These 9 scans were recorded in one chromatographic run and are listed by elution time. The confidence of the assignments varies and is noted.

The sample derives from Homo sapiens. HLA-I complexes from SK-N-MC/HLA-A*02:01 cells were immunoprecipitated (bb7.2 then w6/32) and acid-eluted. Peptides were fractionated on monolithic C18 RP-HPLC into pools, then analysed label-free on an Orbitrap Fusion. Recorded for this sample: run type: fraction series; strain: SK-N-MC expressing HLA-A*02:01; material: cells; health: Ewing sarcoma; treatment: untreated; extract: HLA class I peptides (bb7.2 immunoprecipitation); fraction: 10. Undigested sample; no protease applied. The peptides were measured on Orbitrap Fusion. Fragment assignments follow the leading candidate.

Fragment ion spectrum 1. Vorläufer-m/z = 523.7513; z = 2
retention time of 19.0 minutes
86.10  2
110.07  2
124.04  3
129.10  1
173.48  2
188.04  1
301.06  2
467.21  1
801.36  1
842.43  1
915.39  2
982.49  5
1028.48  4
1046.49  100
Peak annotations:
mz,ion
86.10,immonium L/I
110.07,immonium H
801.36,b7
842.43,y7
915.39,b8
1046.49,precursor
ID: GM(ox)TEHTKNL (probable)
Intensity explained: 85%
Bond coverage: 3 of 8
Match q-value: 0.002
Observed mass: 1045.488 Da

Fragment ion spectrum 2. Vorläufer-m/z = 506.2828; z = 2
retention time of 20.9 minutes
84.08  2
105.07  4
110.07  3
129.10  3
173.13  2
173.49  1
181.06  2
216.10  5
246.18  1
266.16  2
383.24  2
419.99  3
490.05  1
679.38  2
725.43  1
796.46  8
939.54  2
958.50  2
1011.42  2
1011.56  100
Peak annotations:
mz,ion
84.08,immonium K-NH3
110.07,immonium H
216.10,b2
246.18,y2
383.24,y3
725.43,y6
796.46,y7
1011.56,precursor
ID: SQAQTLHKV (probable)
Intensity explained: 83%
Bond coverage: 4 of 8
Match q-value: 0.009
Observed mass: 1010.551 Da

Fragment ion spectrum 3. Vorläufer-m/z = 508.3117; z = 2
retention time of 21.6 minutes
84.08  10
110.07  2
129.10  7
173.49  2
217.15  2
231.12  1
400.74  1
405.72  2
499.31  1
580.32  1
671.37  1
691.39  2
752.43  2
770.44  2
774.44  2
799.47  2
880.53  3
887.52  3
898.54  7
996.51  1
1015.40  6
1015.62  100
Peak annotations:
mz,ion
84.08,immonium K-NH3
217.15,y2
499.31,precursor-H2O++
671.37,b6
774.44,y7
799.47,b7
880.53,b8-H2O
887.52,y8
898.54,b8
1015.62,precursor
ID: KIDVTNKVV (likely) or KLDKEGKVV (unlikely)
More than one sequence is compatible with the scan.
Observed mass: 1014.609 Da

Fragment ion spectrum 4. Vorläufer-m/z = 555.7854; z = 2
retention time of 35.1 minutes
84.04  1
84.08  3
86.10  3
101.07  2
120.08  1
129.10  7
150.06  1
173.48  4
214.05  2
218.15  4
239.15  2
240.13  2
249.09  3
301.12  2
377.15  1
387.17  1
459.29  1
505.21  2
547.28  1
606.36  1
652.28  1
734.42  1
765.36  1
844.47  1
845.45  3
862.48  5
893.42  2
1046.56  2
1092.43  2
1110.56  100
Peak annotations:
mz,ion
84.04,immonium Q-NH3
84.08,immonium K-NH3
86.10,immonium L/I
101.07,immonium Q
120.08,immonium F
218.15,y2
249.09,b2
377.15,b3
459.29,y4
505.21,b4
547.28,precursor-NH3++
606.36,y5
652.28,b5
734.42,y6
765.36,b6
845.45,y7-NH3
862.48,y7
893.42,b7
1110.56,precursor
ID: TM(ox)QQFLQKA (confident)
Intensity explained: 84%
Bond coverage: 6 of 8
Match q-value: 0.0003
Observed mass: 1109.556 Da

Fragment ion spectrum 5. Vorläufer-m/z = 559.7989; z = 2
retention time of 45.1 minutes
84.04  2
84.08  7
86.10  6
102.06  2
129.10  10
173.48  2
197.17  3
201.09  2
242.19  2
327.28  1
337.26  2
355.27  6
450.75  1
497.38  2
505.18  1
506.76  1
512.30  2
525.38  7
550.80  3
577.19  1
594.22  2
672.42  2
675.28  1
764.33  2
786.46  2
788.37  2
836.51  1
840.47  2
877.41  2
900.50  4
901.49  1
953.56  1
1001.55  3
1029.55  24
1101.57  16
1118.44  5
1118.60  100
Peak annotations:
mz,ion
84.04,immonium E-H2O
84.08,immonium K-NH3
86.10,immonium L/I
102.06,immonium E
201.09,y2-H2O
242.19,b2
327.28,a3
337.26,b3-H2O
355.27,b3
450.75,b8++
497.38,a5
505.18,int. M(ox)NNE
506.76,b9-NH3++
525.38,b5
550.80,precursor-H2O++
577.19,y5-NH3
594.22,y5
672.42,b6
764.33,y7
786.46,b7
836.51,b8-CH4SO
877.41,y8
900.50,b8
1001.55,a9
1029.55,b9
1118.60,precursor
ID: KLIGLM(ox)NNEA (confident)
Intensity explained: 81%
Bond coverage: 7 of 9
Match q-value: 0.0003
Observed mass: 1117.583 Da

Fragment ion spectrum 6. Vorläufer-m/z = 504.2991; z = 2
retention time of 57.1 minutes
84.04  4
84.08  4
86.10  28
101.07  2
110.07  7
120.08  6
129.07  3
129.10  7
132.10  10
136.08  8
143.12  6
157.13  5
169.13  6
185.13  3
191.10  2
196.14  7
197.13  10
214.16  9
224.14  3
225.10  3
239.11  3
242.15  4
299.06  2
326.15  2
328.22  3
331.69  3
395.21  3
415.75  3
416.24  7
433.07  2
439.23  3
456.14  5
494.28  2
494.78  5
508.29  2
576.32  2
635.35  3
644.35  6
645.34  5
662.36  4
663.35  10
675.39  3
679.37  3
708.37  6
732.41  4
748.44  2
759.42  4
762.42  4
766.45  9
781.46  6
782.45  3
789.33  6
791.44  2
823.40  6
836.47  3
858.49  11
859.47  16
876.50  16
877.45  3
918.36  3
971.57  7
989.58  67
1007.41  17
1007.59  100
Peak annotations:
mz,ion
84.04,immonium Q-NH3
86.10,immonium L/I
101.07,a1
110.07,immonium H
132.10,y1
214.16,a2
224.14,b2-H2O
242.15,b2
326.15,int. THS
328.22,y3
331.69,b6-H2O++
439.23,int. LTHS
576.32,b5-NH3
635.35,y6-H2O
662.36,b6-H2O
663.35,b6-NH3
748.44,y7-H2O
759.42,b7-H2O
766.45,y7
858.49,b8-H2O
859.47,b8-NH3
876.50,b8
1007.59,precursor
ID: QILTHSPVL (probable)
Intensity explained: 50%
Bond coverage: 3 of 8
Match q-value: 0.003
Observed mass: 1006.584 Da

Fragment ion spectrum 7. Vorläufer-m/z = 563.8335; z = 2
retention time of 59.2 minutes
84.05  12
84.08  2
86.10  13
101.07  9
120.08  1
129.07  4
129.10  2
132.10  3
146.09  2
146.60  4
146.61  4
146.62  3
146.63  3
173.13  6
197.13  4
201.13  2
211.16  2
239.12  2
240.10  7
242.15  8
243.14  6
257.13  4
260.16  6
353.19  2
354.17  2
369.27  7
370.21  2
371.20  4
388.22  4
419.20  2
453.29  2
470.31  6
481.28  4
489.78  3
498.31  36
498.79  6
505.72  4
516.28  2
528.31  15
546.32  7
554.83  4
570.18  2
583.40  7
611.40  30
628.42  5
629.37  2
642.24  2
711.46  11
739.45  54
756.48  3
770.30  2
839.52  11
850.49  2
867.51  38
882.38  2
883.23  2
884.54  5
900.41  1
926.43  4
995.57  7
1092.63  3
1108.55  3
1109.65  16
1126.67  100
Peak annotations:
mz,ion
84.05,immonium E-H2O
86.10,immonium L/I
101.07,immonium Q
132.10,y1
242.15,y2-H2O
243.14,y2-NH3
257.13,int. QQ
260.16,y2
369.27,b3
370.21,y3-H2O
371.20,y3-NH3
388.22,y3
470.31,a4
481.28,b4-NH3
489.78,b8-NH3++
498.31,b4
516.28,y4
554.83,precursor-H2O++
583.40,a5
611.40,b5
629.37,y5
711.46,a6
739.45,b6
839.52,a7
850.49,b7-NH3
867.51,b7
995.57,b8
1126.67,precursor
ID: RVLELQQQL (confident)
Intensity explained: 74%
Bond coverage: 6 of 8
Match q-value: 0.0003
Observed mass: 1125.652 Da

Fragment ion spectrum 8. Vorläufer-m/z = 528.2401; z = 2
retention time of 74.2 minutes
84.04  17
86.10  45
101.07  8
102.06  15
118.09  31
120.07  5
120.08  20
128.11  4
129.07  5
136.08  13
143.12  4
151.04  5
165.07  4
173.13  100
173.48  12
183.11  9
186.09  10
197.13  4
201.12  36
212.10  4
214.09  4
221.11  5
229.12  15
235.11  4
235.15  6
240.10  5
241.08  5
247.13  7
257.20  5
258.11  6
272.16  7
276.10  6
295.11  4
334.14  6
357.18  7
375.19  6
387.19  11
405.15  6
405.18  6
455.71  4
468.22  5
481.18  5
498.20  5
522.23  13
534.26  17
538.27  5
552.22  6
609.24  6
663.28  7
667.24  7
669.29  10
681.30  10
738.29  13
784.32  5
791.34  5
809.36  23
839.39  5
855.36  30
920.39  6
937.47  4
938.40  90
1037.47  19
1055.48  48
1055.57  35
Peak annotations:
mz,ion
84.04,immonium E-H2O
86.10,immonium L/I
101.07,immonium Q
102.06,immonium E
118.09,y1
120.08,immonium F
173.13,a2
183.11,b2-H2O
201.12,b2
229.12,y2-H2O
240.10,int. QE-H2O
247.13,y2
258.11,int. QE
272.16,b3
276.10,int. M(ox)Q
295.11,int. FM(ox)
334.14,int. ADF
357.18,y3-H2O
375.19,y3
387.19,b4
405.15,int. M(ox)QE
481.18,int. ADFM(ox)
522.23,y4
534.26,b5
552.22,int. FM(ox)QE
663.28,b6-H2O
669.29,y5
681.30,b6
784.32,y6
791.34,b7-H2O
809.36,b7
855.36,y7
920.39,b8-H2O
938.40,b8
1055.48,precursor
ID: SLADFM(ox)QEV (confident)
Intensity explained: 75%
Bond coverage: 7 of 8
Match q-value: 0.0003
Observed mass: 1054.466 Da

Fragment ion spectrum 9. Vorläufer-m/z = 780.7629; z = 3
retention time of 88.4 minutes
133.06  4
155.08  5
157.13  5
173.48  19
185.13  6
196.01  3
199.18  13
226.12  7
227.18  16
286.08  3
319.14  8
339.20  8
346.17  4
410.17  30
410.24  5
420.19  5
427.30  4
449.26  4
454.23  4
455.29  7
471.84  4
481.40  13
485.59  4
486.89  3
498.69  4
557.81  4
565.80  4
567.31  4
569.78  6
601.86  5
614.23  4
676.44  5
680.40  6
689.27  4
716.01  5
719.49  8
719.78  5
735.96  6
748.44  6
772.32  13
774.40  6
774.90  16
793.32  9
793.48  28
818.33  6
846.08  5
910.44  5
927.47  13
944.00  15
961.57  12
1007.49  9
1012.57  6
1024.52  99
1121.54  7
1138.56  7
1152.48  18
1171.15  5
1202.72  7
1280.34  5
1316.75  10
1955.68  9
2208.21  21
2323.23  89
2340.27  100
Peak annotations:
mz,ion
133.06,y1
199.18,a2
226.12,int. PGA
227.18,b2
339.20,int. PGAL
410.24,int. PALQ
455.29,b4
569.78,y11++
680.40,b7
774.40,y15++
793.48,b8
910.44,y9-NH3
927.47,y9
961.57,b10
1007.49,y10-NH3
1024.52,y10
1121.54,y11-NH3
1138.56,y11
1202.72,b12
1316.75,b13
2208.21,b22
2340.27,precursor
ID: ILLDPGALPALQNPPIRGGEGQN (probable)
Intensity explained: 51%
Bond coverage: 9 of 22
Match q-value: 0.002
Observed mass: 2339.267 Da